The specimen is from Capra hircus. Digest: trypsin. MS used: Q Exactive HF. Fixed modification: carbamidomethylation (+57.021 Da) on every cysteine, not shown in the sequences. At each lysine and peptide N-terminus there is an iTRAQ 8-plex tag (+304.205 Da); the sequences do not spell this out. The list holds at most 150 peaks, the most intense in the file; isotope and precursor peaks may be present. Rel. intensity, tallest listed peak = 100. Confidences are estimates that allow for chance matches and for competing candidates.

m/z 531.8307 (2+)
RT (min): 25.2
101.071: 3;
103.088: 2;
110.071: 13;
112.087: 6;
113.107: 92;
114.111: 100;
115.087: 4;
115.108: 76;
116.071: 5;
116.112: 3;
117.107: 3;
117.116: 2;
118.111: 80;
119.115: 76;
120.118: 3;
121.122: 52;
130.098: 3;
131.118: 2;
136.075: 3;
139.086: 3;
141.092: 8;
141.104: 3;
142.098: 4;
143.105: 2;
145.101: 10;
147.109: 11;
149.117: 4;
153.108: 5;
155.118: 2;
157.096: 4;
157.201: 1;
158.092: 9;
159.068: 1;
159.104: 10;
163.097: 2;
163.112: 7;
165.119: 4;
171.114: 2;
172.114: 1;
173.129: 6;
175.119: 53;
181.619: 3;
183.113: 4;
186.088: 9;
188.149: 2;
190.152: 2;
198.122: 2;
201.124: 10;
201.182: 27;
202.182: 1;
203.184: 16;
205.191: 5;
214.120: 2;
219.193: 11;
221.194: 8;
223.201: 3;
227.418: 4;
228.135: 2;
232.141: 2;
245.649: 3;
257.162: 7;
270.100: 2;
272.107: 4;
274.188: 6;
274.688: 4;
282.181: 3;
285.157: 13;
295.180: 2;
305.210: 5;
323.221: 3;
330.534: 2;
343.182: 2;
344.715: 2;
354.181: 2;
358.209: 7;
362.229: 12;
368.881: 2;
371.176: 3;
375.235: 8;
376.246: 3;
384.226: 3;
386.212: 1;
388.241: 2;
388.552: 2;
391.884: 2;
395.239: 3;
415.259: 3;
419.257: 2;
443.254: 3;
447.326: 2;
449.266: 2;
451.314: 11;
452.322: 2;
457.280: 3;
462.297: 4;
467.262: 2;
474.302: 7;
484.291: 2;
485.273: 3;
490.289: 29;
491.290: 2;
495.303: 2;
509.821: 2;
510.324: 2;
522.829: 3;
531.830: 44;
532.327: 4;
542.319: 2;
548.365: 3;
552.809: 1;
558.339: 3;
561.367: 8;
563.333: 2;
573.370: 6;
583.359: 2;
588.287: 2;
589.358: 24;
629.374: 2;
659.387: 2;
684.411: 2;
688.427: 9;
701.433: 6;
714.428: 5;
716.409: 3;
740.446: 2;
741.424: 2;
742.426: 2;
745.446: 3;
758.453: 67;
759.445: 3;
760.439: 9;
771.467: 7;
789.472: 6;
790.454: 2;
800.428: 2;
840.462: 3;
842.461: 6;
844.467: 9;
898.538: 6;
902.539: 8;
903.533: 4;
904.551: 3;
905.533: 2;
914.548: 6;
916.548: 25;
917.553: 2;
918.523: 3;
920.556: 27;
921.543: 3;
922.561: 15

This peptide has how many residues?
7 residues long.

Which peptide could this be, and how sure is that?
#1 GQVVTVR, 99%

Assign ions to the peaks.
imm(Q) at 101.071, imm(R-NH3) at 112.087, reporter ion at 113.107, reporter ion at 114.111, reporter ion at 115.108, reporter ion at 116.112, reporter ion at 117.107, reporter ion at 117.116, reporter ion at 118.111, reporter ion at 119.115, reporter ion at 120.118, reporter ion at 121.122, y1-NH3 at 158.092, y1 at 175.119, y2-NH3 at 257.162, y2 at 274.188, intact tag at 305.210, y3-NH3 at 358.209, b1 at 362.229, y3 at 375.235, y4-NH3 at 457.280, a2 at 462.297, y4 at 474.302, b2 at 490.289, b2 isotope at 491.290, precursor-H2O 2+ at 522.829, precursor 2+ at 531.830, precursor 2+ isotope at 532.327, a3 at 561.367, y5 at 573.370, b3 at 589.358, y6-NH3 at 684.411, b4 at 688.427, y6 at 701.433, b5-H2O at 771.467, b5 at 789.472

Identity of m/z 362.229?
m/z 362.229: b1, the first residue (G), charge 1+.

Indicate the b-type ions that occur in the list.
b1, b2, b3, b4 and b5.